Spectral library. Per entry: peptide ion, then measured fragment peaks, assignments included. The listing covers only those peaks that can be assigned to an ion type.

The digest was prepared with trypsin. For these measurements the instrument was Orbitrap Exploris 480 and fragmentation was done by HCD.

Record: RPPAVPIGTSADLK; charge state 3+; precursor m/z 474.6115
(129.103 38.98) [y(1)-H2O]
(130.087 5.43) [y(1)-NH3]
(131.082 5.75) [int GT-CO]
(147.114 14.56) [y(1)]
(159.077 7.05) [int GT]
(260.198 15.59) [y(2)]
(309.690 13.94) [b(6)++]
(394.256 4.42) [a(4)]
(422.252 35.86) [b(4)]
(442.247 4.84) [y(9)-H2O++]
(451.258 10.94) [y(9)++]
(493.325 39.02) [a(5)]
(521.321 100.00) [b(5)]
(533.293 4.20) [y(5)]
(634.344 4.87) [y(6)]
(673.357 13.14) [y(7)-H2O]
(691.366 57.32) [y(7)]
(786.435 4.10) [y(8)-H2O]
(788.472 5.98) [b(8)]
(804.441 10.46) [y(8)]
(901.506 13.05) [y(9)]
Estimated confidence: 99%

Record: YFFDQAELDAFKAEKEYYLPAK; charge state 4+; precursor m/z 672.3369
(101.072 9.42) [immonium Q]
(102.056 7.53) [immonium E]
(120.082 81.01) [immonium F]
(129.103 22.97) [y(1)-H2O]
(130.087 4.91) [y(1)-NH3]
(136.077 100.00) [immonium Y]
(147.114 9.94) [y(1)]
(169.099 2.93) [int PA]
(173.094 3.18) [int AE-CO]
(201.088 5.84) [int AE]
(201.125 3.76) [y(2)-NH3]
(218.154 3.81) [y(2)]
(229.121 2.28) [int LD]
(235.110 8.54) [int FD-CO]
(244.095 16.31) [int DQ]
(263.104 10.95) [int FD]
(267.151 13.49) [int FF-CO]
(283.146 90.62) [a(2)]
(295.145 2.72) [int FF]
(297.195 2.71) [y(3)-H2O]
(311.141 28.27) [b(2)]
(315.134 5.29) [int DQA]
(315.205 49.90) [y(3)]
(374.210 3.21) [int YLP]
(391.163 12.19) [int FDQ]
(428.290 5.46) [y(4)]
(429.200 2.79) [int AELD]
(444.176 3.44) [int DQAE]
(462.201 5.31) [int FDQA]
(573.236 2.28) [b(4)]
(591.358 4.10) [y(5)]
(595.994 3.66) [y(15)+++]
(606.326 4.56) [y(10)++]
(670.380 2.56) [y(11)++]
(743.901 5.59) [y(12)++]
(754.426 4.78) [y(6)]
(779.427 11.88) [y(13)++]
(792.740 4.15) [y(20)+++]
(828.420 2.94) [y(14)-NH3++]
(836.940 26.68) [y(14)++]
(883.454 4.58) [y(7)]
(884.458 5.03) [y(15)-H2O++]
(893.483 22.31) [y(15)++]
(902.432 3.11) [b(15)++]
(958.000 26.20) [y(16)++]
(993.519 28.56) [y(17)++]
(1011.556 5.73) [y(8)]
(1049.036 8.24) [y(18)-NH3++]
(1057.557 10.09) [y(18)++]
(1106.545 4.65) [y(19)-NH3++]
(1115.064 10.30) [y(19)++]
(1115.563 19.54) [y(19)++ M+1]
(1140.605 5.91) [y(9)]
(1211.636 7.31) [y(10)]
(1339.746 3.31) [y(11)]
Estimated confidence: 99%